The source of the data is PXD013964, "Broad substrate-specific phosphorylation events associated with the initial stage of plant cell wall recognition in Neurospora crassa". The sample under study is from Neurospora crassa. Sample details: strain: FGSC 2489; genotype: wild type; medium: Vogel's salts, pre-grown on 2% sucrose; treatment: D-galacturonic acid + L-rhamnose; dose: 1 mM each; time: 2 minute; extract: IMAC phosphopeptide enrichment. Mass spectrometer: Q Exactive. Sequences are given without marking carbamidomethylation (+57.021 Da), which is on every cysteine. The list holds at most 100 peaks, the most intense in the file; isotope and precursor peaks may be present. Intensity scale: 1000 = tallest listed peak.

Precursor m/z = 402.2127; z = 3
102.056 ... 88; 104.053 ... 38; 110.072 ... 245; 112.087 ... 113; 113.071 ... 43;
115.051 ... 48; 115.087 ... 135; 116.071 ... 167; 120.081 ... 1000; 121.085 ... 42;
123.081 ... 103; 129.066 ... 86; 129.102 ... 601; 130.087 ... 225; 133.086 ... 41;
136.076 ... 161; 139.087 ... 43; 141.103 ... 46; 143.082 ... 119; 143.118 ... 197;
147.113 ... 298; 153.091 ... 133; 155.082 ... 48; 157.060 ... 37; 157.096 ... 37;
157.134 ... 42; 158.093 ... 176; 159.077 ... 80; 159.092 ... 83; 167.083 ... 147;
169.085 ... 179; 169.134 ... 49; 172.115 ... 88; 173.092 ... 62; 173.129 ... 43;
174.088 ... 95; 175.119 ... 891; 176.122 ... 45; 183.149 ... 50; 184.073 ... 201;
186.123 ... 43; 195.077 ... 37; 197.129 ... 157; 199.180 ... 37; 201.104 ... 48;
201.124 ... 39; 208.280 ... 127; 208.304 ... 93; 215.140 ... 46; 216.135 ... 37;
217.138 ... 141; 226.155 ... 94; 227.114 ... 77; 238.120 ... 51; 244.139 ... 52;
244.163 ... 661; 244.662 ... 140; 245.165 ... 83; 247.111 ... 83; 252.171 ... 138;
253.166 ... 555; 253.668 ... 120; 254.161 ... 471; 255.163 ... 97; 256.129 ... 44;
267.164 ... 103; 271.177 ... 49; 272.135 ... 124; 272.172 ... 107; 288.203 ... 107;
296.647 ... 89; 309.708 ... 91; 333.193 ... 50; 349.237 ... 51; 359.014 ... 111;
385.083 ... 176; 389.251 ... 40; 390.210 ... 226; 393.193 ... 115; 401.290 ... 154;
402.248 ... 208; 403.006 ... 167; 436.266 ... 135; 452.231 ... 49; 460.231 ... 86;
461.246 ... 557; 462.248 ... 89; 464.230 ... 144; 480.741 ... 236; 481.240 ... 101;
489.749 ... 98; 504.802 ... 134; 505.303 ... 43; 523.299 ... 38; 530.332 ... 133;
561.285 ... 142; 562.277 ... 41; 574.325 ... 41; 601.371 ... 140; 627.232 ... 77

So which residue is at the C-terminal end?
Residue: arginine (R).

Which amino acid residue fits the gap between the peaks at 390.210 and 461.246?
Gap 71.036: alanine (A), residue mass 71.037.

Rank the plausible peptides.
RPLS(+79.97)PIATNR (99%)

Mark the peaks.
112.087: imm. R-NH3 | 158.093: y1-NH3 | 175.119: y1 | 176.122: y1 isotope | 254.161: b2 | 255.163: b2 isotope | 267.164: b5-H3PO4²⁺ | 272.135: y2-NH3 | 349.237: b3-H2O | 390.210: y3 | 436.266: b4-H3PO4 | 461.246: y4 | 462.248: y4 isotope | 574.325: y5

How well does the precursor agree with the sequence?
The expected m/z is 402.2115, making the error +3.1 ppm.

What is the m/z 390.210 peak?
m/z 390.210 is y3: the last 3 residues (TNR), charge 1+.

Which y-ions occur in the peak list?
y1, y3, y4 and y5.

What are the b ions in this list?
b2.